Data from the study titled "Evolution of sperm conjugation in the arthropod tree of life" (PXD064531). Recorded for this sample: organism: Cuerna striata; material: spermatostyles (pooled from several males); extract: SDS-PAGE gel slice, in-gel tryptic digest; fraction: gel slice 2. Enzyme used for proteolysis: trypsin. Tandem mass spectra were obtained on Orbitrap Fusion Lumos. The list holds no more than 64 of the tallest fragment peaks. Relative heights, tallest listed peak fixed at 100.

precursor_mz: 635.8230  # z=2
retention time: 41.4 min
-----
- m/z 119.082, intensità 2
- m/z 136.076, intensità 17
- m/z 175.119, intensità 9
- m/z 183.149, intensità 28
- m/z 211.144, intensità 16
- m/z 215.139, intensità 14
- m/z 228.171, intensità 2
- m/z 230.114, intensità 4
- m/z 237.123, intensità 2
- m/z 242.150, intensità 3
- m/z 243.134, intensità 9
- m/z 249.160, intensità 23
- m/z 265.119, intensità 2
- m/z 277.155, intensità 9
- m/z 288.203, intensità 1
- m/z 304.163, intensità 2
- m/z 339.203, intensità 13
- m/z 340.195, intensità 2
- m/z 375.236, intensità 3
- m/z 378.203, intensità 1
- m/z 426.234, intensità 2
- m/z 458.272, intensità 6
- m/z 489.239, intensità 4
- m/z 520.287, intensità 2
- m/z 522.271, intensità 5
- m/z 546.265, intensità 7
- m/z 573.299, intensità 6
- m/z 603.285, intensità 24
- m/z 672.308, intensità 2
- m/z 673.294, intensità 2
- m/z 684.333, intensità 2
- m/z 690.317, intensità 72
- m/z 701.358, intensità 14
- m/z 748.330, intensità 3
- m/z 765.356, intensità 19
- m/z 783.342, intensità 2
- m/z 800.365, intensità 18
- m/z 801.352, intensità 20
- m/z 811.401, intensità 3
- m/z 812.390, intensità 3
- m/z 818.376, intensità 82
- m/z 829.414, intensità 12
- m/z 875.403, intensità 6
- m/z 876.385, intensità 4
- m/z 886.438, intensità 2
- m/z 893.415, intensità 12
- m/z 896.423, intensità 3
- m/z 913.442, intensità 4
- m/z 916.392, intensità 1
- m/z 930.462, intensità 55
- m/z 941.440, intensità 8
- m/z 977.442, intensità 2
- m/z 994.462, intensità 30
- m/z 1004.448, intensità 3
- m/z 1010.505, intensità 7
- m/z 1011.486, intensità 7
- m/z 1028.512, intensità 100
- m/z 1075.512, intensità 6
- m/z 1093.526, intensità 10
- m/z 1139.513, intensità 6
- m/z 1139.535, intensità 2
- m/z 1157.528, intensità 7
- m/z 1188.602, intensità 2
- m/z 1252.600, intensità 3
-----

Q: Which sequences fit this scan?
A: LEPLQSGGGQER, probability 99%

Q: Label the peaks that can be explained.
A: 175.119 -> y1, 183.149 -> internal PL-CO, 211.144 -> internal PL, 215.139 -> a2, 242.150 -> internal LQ, 243.134 -> b2, 304.163 -> y2, 339.203 -> internal PLQ, 426.234 -> internal PLQS, 489.239 -> y4, 546.265 -> y5, 603.285 -> y6, 672.308 -> y7-H2O, 673.294 -> y7-NH3, 690.317 -> y7, 800.365 -> y8-H2O, 801.352 -> y8-NH3, 818.376 -> y8, 913.442 -> y9-H2O, 1010.505 -> y10-H2O, 1011.486 -> y10-NH3, 1028.512 -> y10, 1139.535 -> y11-H2O

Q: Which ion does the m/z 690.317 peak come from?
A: The signal at m/z 690.317 is annotated y7: the last 7 residues (SGGGQER), charge 1+.

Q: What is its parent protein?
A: cysteine desulfurase (g.33383, A0A1B6GW21, Cuerna arida), residues 281 to 292 (shared; other genes: 1).

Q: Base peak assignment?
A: m/z 1028.512 is y10: the last 10 residues (PLQSGGGQER), charge 1+.